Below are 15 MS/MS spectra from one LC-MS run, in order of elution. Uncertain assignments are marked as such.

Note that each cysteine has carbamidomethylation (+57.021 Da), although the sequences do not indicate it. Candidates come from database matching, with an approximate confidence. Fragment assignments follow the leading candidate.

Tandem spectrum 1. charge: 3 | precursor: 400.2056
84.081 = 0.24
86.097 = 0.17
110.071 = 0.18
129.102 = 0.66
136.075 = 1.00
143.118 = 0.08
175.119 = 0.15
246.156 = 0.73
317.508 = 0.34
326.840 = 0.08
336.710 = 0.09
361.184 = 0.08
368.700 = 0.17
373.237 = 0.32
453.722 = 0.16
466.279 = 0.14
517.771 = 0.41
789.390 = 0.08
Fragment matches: y1 = 175.119; y2 = 246.156; y3 = 361.184; y7++ = 453.722; y8++ = 517.771; imm. K-NH3 = 84.081; imm. Y = 136.075
Best match: YKRYPEDAR selected as M+1, 0.99

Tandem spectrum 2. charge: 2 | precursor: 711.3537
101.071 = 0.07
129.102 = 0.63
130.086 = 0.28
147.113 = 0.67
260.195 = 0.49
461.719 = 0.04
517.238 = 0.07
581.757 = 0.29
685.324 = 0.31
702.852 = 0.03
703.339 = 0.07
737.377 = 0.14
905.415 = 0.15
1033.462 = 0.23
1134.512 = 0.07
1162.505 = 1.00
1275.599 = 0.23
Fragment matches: y1 = 147.113; y2 = 260.195; y6 = 737.377; b6 = 685.324; b8 = 905.415; b9 = 1033.462; b9++ = 517.238; b10 = 1162.505; b10++ = 581.757; b11 = 1275.599; y1-NH3 = 130.086; a2 = 129.102; a10 = 1134.512; precursor-NH3++ = 702.852; imm. Q = 101.071
Best match: GVQREN[Deamidated]GYQEIK, 0.90

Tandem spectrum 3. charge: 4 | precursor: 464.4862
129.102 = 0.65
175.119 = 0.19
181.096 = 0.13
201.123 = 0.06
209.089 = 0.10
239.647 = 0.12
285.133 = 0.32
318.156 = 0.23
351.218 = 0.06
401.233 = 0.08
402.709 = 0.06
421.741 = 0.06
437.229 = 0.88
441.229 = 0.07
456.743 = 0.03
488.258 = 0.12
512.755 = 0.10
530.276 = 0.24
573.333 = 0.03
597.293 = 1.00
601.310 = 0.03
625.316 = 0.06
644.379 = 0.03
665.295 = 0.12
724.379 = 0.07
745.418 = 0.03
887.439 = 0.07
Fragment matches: y1 = 175.119; y4 = 488.258; y5 = 625.316; y6 = 724.379; y7 = 887.439; y8++ = 512.755; b3 = 401.233; b3++ = 201.123; b4 = 530.276; b5 = 601.310
Best match: RMLEASAAHYVHNAQR selected as M+1, 0.99

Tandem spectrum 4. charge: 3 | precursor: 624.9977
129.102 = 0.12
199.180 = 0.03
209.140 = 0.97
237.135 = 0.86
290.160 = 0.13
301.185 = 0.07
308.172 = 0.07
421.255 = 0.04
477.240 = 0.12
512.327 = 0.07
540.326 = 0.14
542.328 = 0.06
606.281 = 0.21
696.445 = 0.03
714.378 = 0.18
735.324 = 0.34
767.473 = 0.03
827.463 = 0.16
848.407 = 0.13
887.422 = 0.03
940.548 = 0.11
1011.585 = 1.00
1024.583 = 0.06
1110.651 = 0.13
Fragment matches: y4 = 477.240; y5 = 606.281; y6 = 735.324; y7 = 848.407; b8 = 767.473; b10 = 1024.583
Best match: KLGNLVAAEQLEESQSR selected as M+1, 0.90

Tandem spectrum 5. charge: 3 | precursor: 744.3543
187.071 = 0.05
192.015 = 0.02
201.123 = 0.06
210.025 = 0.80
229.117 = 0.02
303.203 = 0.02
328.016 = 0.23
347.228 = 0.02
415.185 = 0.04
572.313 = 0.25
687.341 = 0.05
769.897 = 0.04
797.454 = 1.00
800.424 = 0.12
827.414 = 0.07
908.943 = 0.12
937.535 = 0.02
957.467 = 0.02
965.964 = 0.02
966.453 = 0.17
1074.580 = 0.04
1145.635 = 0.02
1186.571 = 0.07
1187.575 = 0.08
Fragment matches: y3 = 303.203; y9 = 937.535; y10 = 1074.580; y11 = 1145.635; y14++ = 769.897; y15++ = 827.414; y16++ = 908.943; y17++ = 966.453; b2 = 187.071; b4 = 415.185
Best match: ADIDYN[Deamidated]TYEAHTTYGVIGVK, 0.90

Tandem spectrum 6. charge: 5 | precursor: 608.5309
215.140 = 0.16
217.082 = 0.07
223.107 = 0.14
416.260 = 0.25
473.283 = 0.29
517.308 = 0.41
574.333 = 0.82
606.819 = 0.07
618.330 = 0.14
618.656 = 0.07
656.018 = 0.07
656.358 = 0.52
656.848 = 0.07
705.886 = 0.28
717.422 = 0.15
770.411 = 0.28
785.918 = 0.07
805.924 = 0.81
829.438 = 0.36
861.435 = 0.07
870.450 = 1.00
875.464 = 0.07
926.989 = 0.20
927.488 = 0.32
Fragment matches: y4 = 416.260; y5 = 517.308; y7 = 717.422; y11++ = 606.819; y12++ = 656.358; y13++ = 705.886; y14++ = 770.411; y15++ = 805.924; y16++ = 870.450; y17++ = 926.989; y17+++ = 618.330; y18+++ = 656.018; y16-H2O++ = 861.435; int TL = 215.140; int SE = 217.082; y17++ M+1 = 927.488
Best match: VTLKVEGQSELIEAEVVKDHDSLTGLAR selected as M+2, 0.90

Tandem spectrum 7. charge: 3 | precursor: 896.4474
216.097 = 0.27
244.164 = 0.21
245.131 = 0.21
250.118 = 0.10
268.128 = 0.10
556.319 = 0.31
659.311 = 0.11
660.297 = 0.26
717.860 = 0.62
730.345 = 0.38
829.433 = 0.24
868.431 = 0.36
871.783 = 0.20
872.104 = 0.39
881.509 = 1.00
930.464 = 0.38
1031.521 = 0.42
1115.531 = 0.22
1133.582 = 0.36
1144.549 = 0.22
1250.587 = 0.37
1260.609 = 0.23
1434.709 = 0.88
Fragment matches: y5 = 659.311; y6 = 730.345; y8 = 930.464; y9 = 1031.521; y11 = 1260.609; b8 = 868.431
Best match: LNLDHFGAPQGLYTQTSIAYTYGR selected as M+1, 0.90

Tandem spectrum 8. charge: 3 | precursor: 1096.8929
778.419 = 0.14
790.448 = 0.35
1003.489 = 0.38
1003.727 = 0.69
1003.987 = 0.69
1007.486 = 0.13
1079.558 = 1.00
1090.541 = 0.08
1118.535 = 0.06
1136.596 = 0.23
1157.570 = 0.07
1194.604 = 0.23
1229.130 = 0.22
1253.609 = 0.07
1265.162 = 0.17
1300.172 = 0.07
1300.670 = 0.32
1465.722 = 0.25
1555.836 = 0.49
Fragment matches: y15 = 1555.836; y15++ = 778.419; y20++ = 1079.558; y23++ = 1229.130; y25++ = 1300.172; precursor-NH3+++ = 1090.541; y25++ M+1 = 1300.670
Best match: QVMDTLAAADIPYNVEPNSGALLVKADDLSR selected as M+2, 0.60

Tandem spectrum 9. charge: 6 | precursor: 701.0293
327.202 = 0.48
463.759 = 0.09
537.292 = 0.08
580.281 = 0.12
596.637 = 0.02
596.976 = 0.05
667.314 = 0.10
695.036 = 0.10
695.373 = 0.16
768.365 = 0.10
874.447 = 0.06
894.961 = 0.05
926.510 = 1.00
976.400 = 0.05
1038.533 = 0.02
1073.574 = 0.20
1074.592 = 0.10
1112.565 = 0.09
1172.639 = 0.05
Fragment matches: y6 = 580.281; y7 = 667.314; y8 = 768.365; b17-NH3++ = 894.961
Best match: KTVVDGIAHIHASFNNTIVTITDRQGNALSWATSGGSGFR selected as M+2, 0.50

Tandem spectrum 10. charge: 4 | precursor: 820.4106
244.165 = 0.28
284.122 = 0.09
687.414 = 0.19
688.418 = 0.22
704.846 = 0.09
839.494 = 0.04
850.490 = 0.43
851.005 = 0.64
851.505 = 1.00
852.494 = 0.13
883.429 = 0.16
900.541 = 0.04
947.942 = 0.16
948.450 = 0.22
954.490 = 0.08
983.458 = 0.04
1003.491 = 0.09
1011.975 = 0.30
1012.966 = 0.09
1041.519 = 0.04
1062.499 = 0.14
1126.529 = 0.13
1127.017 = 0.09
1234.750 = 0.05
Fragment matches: y2 = 244.165; y12++ = 704.846; y15++ = 883.429; y16++ = 947.942; y17++ = 983.458; y18++ = 1011.975; y19++ = 1062.499; y21++ = 1126.529; b8 = 839.494; b20++ = 1041.519; b19-H2O++ = 954.490; y16++ M+1 = 948.450
Best match: GVIEQLKAWGATGAEELDGREENITFSMPK selected as M+2, 0.90

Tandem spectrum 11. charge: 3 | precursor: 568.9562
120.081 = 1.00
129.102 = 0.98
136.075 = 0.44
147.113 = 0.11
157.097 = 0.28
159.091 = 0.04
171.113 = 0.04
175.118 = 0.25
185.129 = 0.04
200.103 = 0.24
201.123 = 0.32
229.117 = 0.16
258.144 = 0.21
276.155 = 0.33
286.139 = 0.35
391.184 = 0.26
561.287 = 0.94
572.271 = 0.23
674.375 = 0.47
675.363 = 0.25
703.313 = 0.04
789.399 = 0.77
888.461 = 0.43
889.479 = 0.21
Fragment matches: y1 = 147.113; y2 = 276.155; y3 = 391.184; y5 = 561.287; y6 = 674.375; y7 = 789.399; y8 = 888.461; b2 = 200.103; b6 = 572.271; b7 = 703.313; y1-H2O = 129.102; y2-H2O = 258.144; int VA = 171.113; int DL-CO = 201.123; int DL = 229.117; int VAD = 286.139
Best match: AQSVADMLVDLGIDEK selected as M+1, 0.90

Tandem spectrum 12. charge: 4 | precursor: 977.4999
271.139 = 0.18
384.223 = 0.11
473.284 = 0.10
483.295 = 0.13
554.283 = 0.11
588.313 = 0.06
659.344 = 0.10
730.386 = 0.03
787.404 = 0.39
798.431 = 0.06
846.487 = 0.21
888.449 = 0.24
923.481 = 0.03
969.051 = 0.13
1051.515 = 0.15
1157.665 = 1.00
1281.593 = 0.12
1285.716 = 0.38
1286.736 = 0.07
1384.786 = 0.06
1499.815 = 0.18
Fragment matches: y4 = 473.284; y5 = 588.313; y6 = 659.344; y7 = 730.386; y8 = 787.404; y9 = 888.449; y10 = 1051.515; y12 = 1281.593; b3 = 271.139; b4 = 384.223; b5 = 483.295
Best match: AAQLVMATETDVVLPAKPQAMQAFLTEYTGAADGQIR selected as M+1, 0.85

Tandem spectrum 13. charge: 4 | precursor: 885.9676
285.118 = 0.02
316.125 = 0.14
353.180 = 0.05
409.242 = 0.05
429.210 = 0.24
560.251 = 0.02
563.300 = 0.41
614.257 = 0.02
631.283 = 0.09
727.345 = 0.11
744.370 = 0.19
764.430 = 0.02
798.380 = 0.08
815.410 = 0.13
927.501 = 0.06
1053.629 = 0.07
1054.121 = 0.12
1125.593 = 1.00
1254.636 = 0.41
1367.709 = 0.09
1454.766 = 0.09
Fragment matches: y3 = 409.242; y6 = 764.430; y7 = 927.501; y9 = 1125.593; y9++ = 563.300; y10 = 1254.636; y11 = 1367.709; y12 = 1454.766; b3 = 316.125; b4 = 429.210; b5 = 560.251; b6 = 631.283; b7 = 744.370; b8 = 815.410; b6-NH3 = 614.257; b7-NH3 = 727.345; b8-NH3 = 798.380
Best match: NSNIMAIAP[Oxidation]TATIANITGVSQSIEPTYQNLYVK selected as M+2, 0.90

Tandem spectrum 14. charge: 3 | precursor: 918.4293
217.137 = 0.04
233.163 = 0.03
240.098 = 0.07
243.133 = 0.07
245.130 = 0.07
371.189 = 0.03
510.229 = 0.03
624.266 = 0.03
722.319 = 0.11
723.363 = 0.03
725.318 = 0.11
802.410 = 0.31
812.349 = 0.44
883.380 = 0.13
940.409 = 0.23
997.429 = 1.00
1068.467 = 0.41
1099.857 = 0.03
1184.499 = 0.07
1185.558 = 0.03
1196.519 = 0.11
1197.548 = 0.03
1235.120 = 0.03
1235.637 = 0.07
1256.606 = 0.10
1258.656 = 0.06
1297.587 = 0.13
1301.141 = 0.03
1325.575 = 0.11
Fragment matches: y4 = 510.229; y5 = 624.266; y6 = 725.318; y7 = 812.349; y8 = 883.380; y9 = 940.409; y10 = 997.429; y11 = 1068.467; y12 = 1196.519; y13 = 1325.575; b2 = 245.130; b6 = 722.319; a2 = 217.137; int IE = 243.133; int IEQ = 371.189
Best match: LMYEANPM[Oxidation]SFIIEQAGGASTNGYDR selected as M+2, 0.90

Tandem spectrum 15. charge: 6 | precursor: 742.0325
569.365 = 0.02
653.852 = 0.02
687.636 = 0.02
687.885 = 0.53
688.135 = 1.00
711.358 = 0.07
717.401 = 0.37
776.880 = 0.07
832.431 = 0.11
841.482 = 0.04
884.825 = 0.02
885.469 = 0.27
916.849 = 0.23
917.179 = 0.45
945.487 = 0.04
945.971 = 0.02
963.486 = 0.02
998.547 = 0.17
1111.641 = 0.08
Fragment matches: y6 = 717.401; y11++ = 653.852; y12++ = 711.358; y13++ = 776.880; b5 = 569.365; b8 = 885.469; b9 = 998.547; b10 = 1111.641
Best match: KLDVISNDILLEANEWGGHLAGMASEEMDNAYQIPGRYPK selected as M+2, 0.55

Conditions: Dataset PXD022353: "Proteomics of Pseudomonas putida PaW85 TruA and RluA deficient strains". The material is from Pseudomonas putida KT2440. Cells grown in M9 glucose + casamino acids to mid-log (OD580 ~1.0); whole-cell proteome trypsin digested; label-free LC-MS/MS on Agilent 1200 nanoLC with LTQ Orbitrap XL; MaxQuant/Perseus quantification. Experimental condition: strain: PaW85 (KT2440 isogenic); material: whole cells; genotype: wild type; medium: M9 glucose + casamino acids; time: mid-log phase. Peptides were produced with trypsin as the protease. Data were collected on LTQ Orbitrap XL.